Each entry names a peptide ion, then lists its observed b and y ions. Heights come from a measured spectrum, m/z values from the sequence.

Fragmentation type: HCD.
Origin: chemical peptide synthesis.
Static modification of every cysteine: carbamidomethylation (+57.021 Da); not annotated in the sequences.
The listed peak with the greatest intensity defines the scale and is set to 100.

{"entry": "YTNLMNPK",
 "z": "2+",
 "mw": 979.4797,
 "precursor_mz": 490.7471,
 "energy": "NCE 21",
 "mz": [244.166,265.118,358.208,358.692,379.161,409.215,489.249,492.245,602.333,623.286,716.376,737.329,817.424],
 "intensity": [11,49,10,4,10,5,29,9,17,3,100,2,30],
 "ann": ["y(2)","b(2)","y(3)","y(6) 2+","b(3)","y(7) 2+","y(4)","b(4)","y(5)","b(5)","y(6)","b(6)","y(7)"]}

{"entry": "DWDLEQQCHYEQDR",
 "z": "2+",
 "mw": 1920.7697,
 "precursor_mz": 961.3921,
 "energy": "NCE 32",
 "mz": [175.119,290.146,302.114,417.140,418.204,504.204,530.225,547.247,632.262,659.267,688.272,696.784,710.310,753.326,787.326,810.839,847.369,903.879,1007.400,1135.458,1212.474,1263.517,1375.537,1392.560,1504.580,1505.644,1620.671],
 "intensity": [34,10,44,100,24,2,15,31,6,11,8,9,37,15,5,12,34,8,41,28,5,27,9,21,2,8,5],
 "ann": ["y(1)","y(2)","b(2)","b(3)","y(3)","y(7) 2+","b(4)","y(4)","y(9) 2+","b(5)","b(10) 2+","y(10) 2+","y(5)","y(11) 2+","b(6)","y(12) 2+","y(6)","y(13) 2+","y(7)","y(8)","b(9)","y(9)","b(10)","y(10)","b(11)","y(11)","y(12)"]}

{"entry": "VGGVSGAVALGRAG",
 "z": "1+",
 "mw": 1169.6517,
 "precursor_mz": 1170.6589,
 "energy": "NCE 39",
 "mz": [147.076,157.097,214.119,303.178,313.187,360.199,400.219,457.241,473.283,528.278,544.320,627.346,698.383,714.426,771.447,1024.590],
 "intensity": [8,12,68,17,32,23,12,23,30,100,26,34,30,13,21,36],
 "ann": ["y(2)","b(2)","b(3)","y(3)","b(4)","y(4)","b(5)","b(6)","y(5)","b(7)","y(6)","b(8)","b(9)","y(8)","y(9)","b(12)"]}